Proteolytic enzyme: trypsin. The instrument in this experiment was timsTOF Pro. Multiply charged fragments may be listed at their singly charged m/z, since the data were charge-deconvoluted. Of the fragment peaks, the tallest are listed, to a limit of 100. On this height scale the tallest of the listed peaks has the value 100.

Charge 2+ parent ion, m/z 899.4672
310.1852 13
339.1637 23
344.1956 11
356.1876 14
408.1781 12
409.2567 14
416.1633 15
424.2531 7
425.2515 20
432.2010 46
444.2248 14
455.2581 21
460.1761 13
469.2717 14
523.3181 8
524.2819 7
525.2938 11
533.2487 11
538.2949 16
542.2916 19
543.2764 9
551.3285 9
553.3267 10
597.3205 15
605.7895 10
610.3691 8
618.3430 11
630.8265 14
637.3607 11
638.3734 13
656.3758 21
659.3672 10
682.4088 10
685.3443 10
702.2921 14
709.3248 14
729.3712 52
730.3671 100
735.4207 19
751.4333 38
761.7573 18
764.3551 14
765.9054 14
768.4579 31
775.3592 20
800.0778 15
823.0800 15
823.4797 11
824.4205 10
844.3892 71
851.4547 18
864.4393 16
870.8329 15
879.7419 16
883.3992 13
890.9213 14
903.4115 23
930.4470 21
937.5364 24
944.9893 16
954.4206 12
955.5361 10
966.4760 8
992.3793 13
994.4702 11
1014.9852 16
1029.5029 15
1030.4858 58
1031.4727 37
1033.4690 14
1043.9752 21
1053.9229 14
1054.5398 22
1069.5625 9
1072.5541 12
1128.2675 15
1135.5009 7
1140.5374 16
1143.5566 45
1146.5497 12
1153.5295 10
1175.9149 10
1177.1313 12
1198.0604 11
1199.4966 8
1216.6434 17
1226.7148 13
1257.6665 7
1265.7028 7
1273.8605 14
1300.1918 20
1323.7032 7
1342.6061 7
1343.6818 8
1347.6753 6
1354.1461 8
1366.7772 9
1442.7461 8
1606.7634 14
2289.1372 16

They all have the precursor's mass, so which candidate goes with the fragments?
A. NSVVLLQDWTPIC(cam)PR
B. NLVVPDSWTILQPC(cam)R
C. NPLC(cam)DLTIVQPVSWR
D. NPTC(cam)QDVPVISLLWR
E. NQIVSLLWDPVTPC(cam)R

(E)
b and y ions that find a matching peak: 1 for A, 2 for B, 0 for C, 0 for D and 14 for E.

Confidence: near certain
Assigned peaks: {"b3-17": 339.1637, "b3": 356.1876, "y3": 432.2010, "b4": 455.2581, "b5-18": 524.2819, "y4": 533.2487, "b5": 542.2916, "b6-18": 637.3607, "y6": 729.3712, "b7-17": 751.4333, "b7": 768.4579, "y7": 844.3892, "y8": 1030.4858, "b9": 1069.5625, "y9": 1143.5566, "b11": 1265.7028, "y11": 1343.6818, "y12": 1442.7461, "b14-17": 1606.7634}